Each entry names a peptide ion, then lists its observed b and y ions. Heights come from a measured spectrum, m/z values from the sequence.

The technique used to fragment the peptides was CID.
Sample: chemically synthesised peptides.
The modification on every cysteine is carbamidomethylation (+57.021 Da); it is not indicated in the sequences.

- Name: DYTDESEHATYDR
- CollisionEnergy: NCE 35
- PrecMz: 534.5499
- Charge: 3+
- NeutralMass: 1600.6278
peak ProductMz Height label
1 175.12 1 y1
2 227.11 1 y3++
3 277.63 1 y4++
4 279.10 16 b2
5 290.15 1 y2
6 313.15 1 y5++
7 380.15 5 b3
8 381.68 2 y6++
9 446.20 1 y7++
10 453.21 2 y3
11 489.18 1 b8++
12 489.72 5 y8++
13 495.17 2 b4
14 524.70 2 b9++
15 554.24 8 y9++
16 554.26 8 y4
17 575.22 1 b10++
18 611.75 19 y10++
19 624.21 1 b5
20 625.29 2 y5
21 656.75 1 b11++
22 662.28 100 y11++
23 711.25 1 b6
24 714.27 1 b12++
25 743.81 1 y12++
26 762.35 1 y6
27 840.29 1 b7
28 891.40 1 y7
29 977.35 1 b8
30 978.43 1 y8
31 1048.39 1 b9
32 1107.47 1 y9
33 1149.43 1 b10
34 1312.50 1 b11
END

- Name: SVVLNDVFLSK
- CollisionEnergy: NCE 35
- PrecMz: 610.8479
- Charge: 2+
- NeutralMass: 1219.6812
peak ProductMz Height label
1 187.11 13 b2
2 234.14 10 y2
3 286.18 28 b3
4 297.19 1 y5++
5 347.23 12 y3
6 399.26 14 b4
7 411.72 1 y7++
8 468.26 2 y8++
9 494.30 25 y4
10 513.30 4 b5
11 517.80 100 y9++
12 567.33 2 y10++
13 593.37 12 y5
14 628.33 3 b6
15 708.39 17 y6
16 727.40 6 b7
17 822.44 79 y7
18 874.47 5 b8
19 935.52 68 y8
20 987.55 7 b9
21 1034.59 73 y9
22 1074.58 4 b10
END

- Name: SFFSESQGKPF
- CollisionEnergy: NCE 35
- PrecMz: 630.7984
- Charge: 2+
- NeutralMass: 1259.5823
peak ProductMz Height label
1 235.11 4 b2
2 263.14 59 y2
3 332.18 1 y6++
4 382.18 3 b3
5 391.23 4 y3
6 396.70 1 y7++
7 440.21 1 y8++
8 448.26 16 y4
9 469.21 2 b4
10 513.75 24 y9++
11 548.26 3 b10++
12 576.31 4 y5
13 587.28 3 y10++
14 598.25 6 b5
15 663.35 11 y6
16 685.28 2 b6
17 792.39 4 y7
18 813.34 12 b7
19 870.36 5 b8
20 879.42 10 y8
21 998.46 100 b9
22 1026.49 10 y9
23 1095.51 1 b10
24 1173.56 1 y10
END